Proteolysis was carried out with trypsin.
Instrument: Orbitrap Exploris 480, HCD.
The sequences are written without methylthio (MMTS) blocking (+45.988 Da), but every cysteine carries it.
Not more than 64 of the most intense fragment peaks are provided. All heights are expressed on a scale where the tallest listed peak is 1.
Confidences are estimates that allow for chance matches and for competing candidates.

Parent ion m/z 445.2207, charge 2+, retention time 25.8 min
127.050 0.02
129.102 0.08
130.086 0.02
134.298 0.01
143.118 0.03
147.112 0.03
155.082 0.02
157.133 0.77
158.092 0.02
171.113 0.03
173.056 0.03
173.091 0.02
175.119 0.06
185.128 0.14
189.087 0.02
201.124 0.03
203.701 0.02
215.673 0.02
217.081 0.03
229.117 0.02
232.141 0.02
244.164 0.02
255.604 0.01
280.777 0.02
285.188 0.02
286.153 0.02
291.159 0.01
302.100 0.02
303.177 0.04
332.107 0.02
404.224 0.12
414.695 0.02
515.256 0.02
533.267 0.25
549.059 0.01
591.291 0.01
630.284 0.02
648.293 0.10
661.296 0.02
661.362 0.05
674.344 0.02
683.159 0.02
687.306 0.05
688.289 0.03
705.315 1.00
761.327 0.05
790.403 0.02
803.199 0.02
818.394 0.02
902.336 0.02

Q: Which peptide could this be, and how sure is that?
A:
1. ALGDETAGR: very strong, 99%

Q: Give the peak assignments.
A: 705.32 y7, 157.13 a2, 533.27 y5, 185.13 b2, 404.22 y4, 648.29 y6, 175.12 y1, 687.31 y7-H2O, 303.18 y3, 173.06 GD internal, 688.29 y7-NH3, 171.11 LG internal, 143.12 LG-CO internal, 232.14 y2, 630.28 y6-H2O, 155.08 TA-H2O internal, 158.09 y1-NH3, 302.10 GDE internal, 515.26 y5-H2O, 173.09 TA internal, 818.39 y8, 286.15 y3-NH3

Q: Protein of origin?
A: MalT-like TPR region domain-containing protein (AXG93_3102s1360, A0A176W8H1), residues 296 to 304.

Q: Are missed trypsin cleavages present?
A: Count: 0.

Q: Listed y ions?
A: y1, y2, y3, y4, y5, y6, y7 and y8.

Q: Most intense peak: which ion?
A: Identity of m/z 705.315: y7 - the last 7 residues (GDETAGR), charge 1+.